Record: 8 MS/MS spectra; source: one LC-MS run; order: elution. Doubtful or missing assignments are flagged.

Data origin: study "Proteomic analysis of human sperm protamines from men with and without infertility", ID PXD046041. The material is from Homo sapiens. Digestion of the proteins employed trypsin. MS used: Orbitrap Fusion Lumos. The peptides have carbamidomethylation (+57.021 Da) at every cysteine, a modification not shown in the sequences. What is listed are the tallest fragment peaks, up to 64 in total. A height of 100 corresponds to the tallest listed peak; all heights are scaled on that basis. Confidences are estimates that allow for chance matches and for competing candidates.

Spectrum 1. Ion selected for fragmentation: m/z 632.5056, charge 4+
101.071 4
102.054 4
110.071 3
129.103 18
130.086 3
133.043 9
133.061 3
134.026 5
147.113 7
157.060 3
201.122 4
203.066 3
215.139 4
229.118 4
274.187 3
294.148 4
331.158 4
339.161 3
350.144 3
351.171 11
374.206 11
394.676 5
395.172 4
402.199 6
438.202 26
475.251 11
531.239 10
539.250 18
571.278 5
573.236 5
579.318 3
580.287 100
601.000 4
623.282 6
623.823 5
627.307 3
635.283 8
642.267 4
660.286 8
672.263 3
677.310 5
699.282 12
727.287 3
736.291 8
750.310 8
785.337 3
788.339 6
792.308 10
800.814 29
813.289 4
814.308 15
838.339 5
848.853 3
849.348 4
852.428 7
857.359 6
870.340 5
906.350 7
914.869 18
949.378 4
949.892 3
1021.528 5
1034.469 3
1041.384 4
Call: SDKAEEQCQ[Deamidated]EHQELDCTSGM[Oxidation]K (prob. 80%) or SDKAEEQCQEHQ[Deamidated]ELDCTSGM[Oxidation]K (prob. 15%)
These differ only in where the modification sits.
Marked peaks (best match): 147.113 is y1, 294.148 is y2, 351.171 is y3, 438.202 is y4, 539.250 is y5, 699.282 is y6, 350.144 is y6++, 814.308 is y7, 870.340 is y14++, 203.066 is b2, 331.158 is b3, 402.199 is b4, 531.239 is b5, 660.286 is b6, 788.339 is b7, 394.676 is b7++, 672.263 is b11++, 736.291 is b12++, 800.814 is b13++, 857.359 is b14++, 914.869 is b15++, 129.103 is y1-H2O, 130.086 is y1-NH3, 475.251 is y5-CH4SO, 635.283 is y6-CH4SO, 750.310 is y7-CH4SO, 838.339 is y14-CH4SO++, 642.267 is b6-H2O, 727.287 is b12-H2O++, 792.308 is b13-NH3++, 906.350 is b15-NH3++, 374.206 is a4, 201.122 is int. LD-CO, 229.118 is int. LD, 101.071 is Imm-Q, 102.054 is Imm-E, 110.071 is Imm-H, 133.043 is Imm-C(cam)

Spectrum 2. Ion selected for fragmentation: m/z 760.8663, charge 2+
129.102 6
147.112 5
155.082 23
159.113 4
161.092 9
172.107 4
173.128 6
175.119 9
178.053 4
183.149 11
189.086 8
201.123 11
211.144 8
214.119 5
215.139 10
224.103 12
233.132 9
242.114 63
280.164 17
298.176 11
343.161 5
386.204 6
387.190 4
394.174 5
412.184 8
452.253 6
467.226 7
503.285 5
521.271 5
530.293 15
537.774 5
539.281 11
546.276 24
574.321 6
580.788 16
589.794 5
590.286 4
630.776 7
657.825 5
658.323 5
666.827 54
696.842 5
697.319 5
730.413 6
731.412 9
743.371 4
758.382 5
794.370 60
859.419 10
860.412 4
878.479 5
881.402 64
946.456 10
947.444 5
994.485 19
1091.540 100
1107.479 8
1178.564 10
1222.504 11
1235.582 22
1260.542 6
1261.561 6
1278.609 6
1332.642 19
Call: STPGSPLSPTEYER (prob. 99%)
Marked peaks: 175.119 is y1, 467.226 is y3, 697.319 is y5, 794.370 is y6, 881.402 is y7, 994.485 is y8, 1091.540 is y9, 546.276 is y9++, 1178.564 is y10, 589.794 is y10++, 1235.582 is y11, 1332.642 is y12, 666.827 is y12++, 189.086 is b2, 343.161 is b4, 580.788 is y10-H2O++, 657.825 is y12-H2O++, 658.323 is y12-NH3++, 412.184 is b5-H2O, 161.092 is a2, 155.082 is int. PG, 173.128 is int. LS-CO, 183.149 is int. PL-CO, 201.123 is int. LS, 211.144 is int. PL, 224.103 is int. PGS-H2O, 242.114 is int. PGS, 280.164 is int. SPL-H2O, 298.176 is int. SPL, 452.253 is int. PGSPL, 539.281 is int. PGSPLS

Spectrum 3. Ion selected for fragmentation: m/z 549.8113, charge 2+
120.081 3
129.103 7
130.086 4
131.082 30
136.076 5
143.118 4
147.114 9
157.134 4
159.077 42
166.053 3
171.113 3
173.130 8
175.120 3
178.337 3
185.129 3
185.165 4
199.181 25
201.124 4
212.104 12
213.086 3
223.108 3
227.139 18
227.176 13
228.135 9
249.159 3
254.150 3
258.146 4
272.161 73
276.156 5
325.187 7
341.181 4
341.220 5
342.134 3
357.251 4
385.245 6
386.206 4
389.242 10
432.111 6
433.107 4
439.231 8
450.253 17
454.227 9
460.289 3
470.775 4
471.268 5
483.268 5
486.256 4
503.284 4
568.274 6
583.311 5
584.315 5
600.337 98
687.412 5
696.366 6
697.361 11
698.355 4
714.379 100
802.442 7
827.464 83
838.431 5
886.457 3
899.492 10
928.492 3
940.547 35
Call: SALLNPNLEK (prob. 99%)
Marked peaks: 147.114 is y1, 276.156 is y2, 389.242 is y3, 503.284 is y4, 600.337 is y5, 714.379 is y6, 827.464 is y7, 940.547 is y8, 470.775 is y8++, 159.077 is b2, 272.161 is b3, 385.245 is b4, 129.103 is y1-H2O, 130.086 is y1-NH3, 258.146 is y2-H2O, 486.256 is y4-NH3, 583.311 is y5-NH3, 696.366 is y6-H2O, 254.150 is b3-H2O, 131.082 is a2, 357.251 is a4, 157.134 is int. AL-CO, 185.129 is int. AL, 199.181 is int. LL-CO, 212.104 is int. NP, 227.176 is int. LL, 228.135 is int. LN, 325.187 is int. LNP, 341.220 is int. LLN, 439.231 is int. LNPN

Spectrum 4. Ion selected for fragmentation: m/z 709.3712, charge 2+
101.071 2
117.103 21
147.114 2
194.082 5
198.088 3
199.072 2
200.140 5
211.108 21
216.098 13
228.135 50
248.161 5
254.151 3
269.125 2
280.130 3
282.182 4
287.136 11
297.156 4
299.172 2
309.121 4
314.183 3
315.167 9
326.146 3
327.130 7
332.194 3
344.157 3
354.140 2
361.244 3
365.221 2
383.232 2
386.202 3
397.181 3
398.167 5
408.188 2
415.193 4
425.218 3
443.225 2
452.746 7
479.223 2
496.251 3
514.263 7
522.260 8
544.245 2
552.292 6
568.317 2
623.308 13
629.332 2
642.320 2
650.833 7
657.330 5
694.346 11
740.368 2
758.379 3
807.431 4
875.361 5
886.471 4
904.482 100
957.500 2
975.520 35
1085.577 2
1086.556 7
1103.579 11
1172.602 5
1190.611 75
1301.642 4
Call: no peptide assigned

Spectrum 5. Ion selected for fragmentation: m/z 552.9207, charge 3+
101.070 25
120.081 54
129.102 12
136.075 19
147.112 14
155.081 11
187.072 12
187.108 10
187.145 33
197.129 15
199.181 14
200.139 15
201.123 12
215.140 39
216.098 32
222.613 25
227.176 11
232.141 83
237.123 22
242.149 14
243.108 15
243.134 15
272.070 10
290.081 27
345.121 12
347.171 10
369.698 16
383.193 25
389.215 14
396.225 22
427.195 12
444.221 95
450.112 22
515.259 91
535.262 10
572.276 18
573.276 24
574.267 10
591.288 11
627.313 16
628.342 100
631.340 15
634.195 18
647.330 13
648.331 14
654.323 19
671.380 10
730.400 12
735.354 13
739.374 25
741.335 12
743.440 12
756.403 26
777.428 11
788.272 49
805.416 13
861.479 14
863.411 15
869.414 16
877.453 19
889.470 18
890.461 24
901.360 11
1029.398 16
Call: CQ[Deamidated]CPSPGLQLAPDGR (prob. 99%)
Marked peaks: 232.141 is y2, 347.171 is y3, 444.221 is y4, 222.613 is y4++, 515.259 is y5, 628.342 is y6, 756.403 is y7, 290.081 is b2, 450.112 is b3, 634.195 is b5, 788.272 is b7, 901.360 is b8, 427.195 is y4-NH3, 739.374 is y7-NH3, 369.698 is y7-H2O++, 272.070 is b2-H2O, 155.081 is int. PG, 242.149 is int. LQ, 345.121 is int. CPS, 396.225 is int. PGLQ, 101.070 is Imm-Q

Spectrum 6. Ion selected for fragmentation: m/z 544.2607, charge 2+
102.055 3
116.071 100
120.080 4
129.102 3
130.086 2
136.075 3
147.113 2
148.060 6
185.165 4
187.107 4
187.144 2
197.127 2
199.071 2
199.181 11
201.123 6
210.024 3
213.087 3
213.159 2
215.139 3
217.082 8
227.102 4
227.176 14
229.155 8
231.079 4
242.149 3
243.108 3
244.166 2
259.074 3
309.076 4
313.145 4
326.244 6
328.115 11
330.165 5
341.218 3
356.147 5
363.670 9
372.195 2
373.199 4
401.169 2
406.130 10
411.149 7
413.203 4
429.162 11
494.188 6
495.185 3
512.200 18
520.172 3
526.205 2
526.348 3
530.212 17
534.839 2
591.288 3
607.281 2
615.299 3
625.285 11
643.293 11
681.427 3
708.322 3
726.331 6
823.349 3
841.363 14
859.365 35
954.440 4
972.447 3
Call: PDDTTITDLP (prob. 99%)
Marked peaks: 116.071 is y1, 229.155 is y2, 213.087 is b2, 328.115 is b3, 429.162 is b4, 530.212 is b5, 643.293 is b6, 859.365 is b8, 972.447 is b9, 411.149 is b4-H2O, 512.200 is b5-H2O, 625.285 is b6-H2O, 726.331 is b7-H2O, 841.363 is b8-H2O, 954.440 is b9-H2O, 401.169 is a4, 615.299 is a6, 187.144 is int. TI-CO, 197.127 is int. TI-H2O, 199.071 is int. DT-H2O, 215.139 is int. TI, 217.082 is int. DT, 330.165 is int. ITD

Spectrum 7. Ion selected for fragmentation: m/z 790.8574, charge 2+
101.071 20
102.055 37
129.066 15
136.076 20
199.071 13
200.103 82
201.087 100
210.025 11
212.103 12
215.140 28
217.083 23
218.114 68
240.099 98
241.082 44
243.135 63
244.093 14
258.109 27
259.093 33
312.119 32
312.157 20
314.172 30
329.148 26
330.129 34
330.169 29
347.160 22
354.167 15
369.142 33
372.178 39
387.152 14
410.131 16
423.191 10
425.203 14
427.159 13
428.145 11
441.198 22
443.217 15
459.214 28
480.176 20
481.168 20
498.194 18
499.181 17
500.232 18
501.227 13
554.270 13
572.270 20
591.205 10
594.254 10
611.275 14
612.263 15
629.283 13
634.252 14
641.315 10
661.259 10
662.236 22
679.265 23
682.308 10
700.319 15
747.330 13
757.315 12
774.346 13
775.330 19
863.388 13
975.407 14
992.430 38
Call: YSNDGAALAELEEQA (prob. 90%)
Marked peaks: 218.114 is y2, 347.160 is y3, 480.176 is b4, 679.265 is b7, 863.388 is b9, 992.430 is b10, 200.103 is y2-H2O, 201.087 is y2-NH3, 329.148 is y3-H2O, 330.129 is y3-NH3, 700.319 is y6-H2O, 591.205 is b6-NH3, 661.259 is b7-H2O, 662.236 is b7-NH3, 774.346 is b8-H2O, 775.330 is b8-NH3, 975.407 is b10-NH3, 244.093 is int. DGA, 314.172 is int. LAE, 354.167 is int. ELE-H2O, 369.142 is int. EEQ-H2O, 372.178 is int. ELE, 387.152 is int. EEQ, 443.217 is int. AELE, 500.232 is int. LEEQ, 101.071 is Imm-Q, 102.055 is Imm-E, 136.076 is Imm-Y

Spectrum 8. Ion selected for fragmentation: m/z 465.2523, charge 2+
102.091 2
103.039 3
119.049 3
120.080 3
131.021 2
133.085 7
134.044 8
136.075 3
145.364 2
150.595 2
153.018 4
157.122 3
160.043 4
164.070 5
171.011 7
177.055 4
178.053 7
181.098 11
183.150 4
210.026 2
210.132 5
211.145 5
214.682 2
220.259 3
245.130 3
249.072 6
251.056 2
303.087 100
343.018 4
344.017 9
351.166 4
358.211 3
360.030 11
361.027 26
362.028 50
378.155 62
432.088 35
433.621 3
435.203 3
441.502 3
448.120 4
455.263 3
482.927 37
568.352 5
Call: LPFPIIDD (prob. 80%) or anything else (prob. 20%)
Marked peaks: 134.044 is y1, 249.072 is y2, 211.145 is b2, 358.211 is b3, 455.263 is b4, 568.352 is b5, 183.150 is a2, 120.080 is Imm-F